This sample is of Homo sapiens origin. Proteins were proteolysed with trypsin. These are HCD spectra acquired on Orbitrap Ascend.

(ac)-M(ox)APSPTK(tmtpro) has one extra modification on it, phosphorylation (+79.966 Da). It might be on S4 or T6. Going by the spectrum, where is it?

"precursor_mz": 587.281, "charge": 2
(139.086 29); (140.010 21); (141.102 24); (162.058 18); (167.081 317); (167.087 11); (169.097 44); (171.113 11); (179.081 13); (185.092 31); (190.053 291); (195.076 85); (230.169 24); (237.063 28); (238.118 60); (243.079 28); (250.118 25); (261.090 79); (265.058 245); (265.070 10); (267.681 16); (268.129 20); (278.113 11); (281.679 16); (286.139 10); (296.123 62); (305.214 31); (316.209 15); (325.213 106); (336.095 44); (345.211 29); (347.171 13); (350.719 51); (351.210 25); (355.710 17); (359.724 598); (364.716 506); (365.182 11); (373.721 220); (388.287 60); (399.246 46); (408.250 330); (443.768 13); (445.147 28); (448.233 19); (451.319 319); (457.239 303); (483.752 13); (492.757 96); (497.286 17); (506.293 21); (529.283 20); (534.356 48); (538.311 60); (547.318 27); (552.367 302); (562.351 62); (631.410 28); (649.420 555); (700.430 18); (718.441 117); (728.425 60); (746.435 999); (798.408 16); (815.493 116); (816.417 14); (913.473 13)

The ions y2 at 552.367 and y3 at 649.420 fit S4 and not T6. The peptide is (ac)-M(ox)APS(ph)PTK(tmtpro); the site is S4.

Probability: 99%
Peak identities: 451.319 -> y1 +K(tmtpro) | 552.367 -> y2 +T | 649.420 -> y3 +P | 816.417 -> y4 +S(ph) | 913.473 -> y5 +P | 457.239 -> y5(2+) | 492.757 -> y6(2+) +A | 190.053 -> b1 +(ac)-M(ox) | 261.090 -> b2 +A | 534.356 -> y2-H2O | 631.410 -> y3-H2O | 718.441 -> y4-H3PO4 | 798.408 -> y4-H2O | 359.724 -> y4-H3PO4(2+) | 815.493 -> y5-H3PO4 | 408.250 -> y5-H3PO4(2+) | 448.233 -> y5-H2O(2+) | 443.768 -> y6-H3PO4(2+) | 483.752 -> y6-H2O(2+) | 243.079 -> b2-H2O | 162.058 -> a1 | 141.102 -> internal-AP-CO | 169.097 -> internal-AP | 237.063 -> internal-PS(ph)-CO | 265.058 -> internal-PS(ph) | 336.095 -> internal-APS(ph) | 305.214 -> whole tag